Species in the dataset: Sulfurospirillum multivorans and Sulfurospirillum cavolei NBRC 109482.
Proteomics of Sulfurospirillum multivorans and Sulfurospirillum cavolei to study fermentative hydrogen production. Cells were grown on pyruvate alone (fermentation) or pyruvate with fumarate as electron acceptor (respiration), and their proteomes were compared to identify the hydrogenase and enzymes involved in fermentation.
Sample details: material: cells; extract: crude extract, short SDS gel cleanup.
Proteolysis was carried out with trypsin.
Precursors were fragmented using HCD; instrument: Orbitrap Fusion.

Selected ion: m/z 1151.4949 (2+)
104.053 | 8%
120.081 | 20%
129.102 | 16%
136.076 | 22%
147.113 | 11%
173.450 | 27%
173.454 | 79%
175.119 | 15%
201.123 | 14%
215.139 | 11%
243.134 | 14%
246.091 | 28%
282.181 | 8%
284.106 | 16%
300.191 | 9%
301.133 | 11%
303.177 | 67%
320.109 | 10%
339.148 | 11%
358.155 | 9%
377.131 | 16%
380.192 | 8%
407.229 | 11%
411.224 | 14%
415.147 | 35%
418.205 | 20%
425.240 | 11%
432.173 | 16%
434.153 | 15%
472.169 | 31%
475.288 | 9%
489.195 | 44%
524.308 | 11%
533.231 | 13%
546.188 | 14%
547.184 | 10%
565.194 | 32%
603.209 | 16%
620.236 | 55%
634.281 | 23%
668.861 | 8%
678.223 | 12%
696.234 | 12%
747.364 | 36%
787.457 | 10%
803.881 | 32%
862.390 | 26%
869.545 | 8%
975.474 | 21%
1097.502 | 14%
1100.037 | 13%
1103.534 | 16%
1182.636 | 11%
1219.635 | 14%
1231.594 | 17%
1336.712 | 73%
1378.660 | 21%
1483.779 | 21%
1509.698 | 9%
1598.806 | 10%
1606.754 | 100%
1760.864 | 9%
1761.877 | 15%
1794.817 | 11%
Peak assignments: 104.053 = imm(M) | 120.081 = imm(F) | 175.119 = y1 | 215.139 = int LT | 246.091 = b3 | 303.177 = y2 | 320.109 = int GMM | 377.131 = b4 | 418.205 = y3 | 533.231 = y4 | 547.184 = b6-H2O | 565.194 = b6 | 634.281 = y5 | 678.223 = b7-H2O | 696.234 = b7 | 747.364 = y6 | 803.881 = y13(2+) | 862.390 = y7 | 975.474 = y8 | 1103.534 = y9 | 1231.594 = y10 | 1378.660 = y11 | 1509.698 = y12 | 1606.754 = y13 | 1794.817 = y15
Putative peptide: GGMMMGMPMFQQLDLTDDQR
Match confidence: high, 99%
Theoretical neutral mass: 2300.9720 Da; Mass error: +1.4 ppm; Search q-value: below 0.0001; Source protein: Periplasmic protein (SMUL_0737, A0AA86AJU7); Position in protein: 55-74; Protein's organism: Sulfurospirillum multivorans; Stretches of unproven order: G1-M3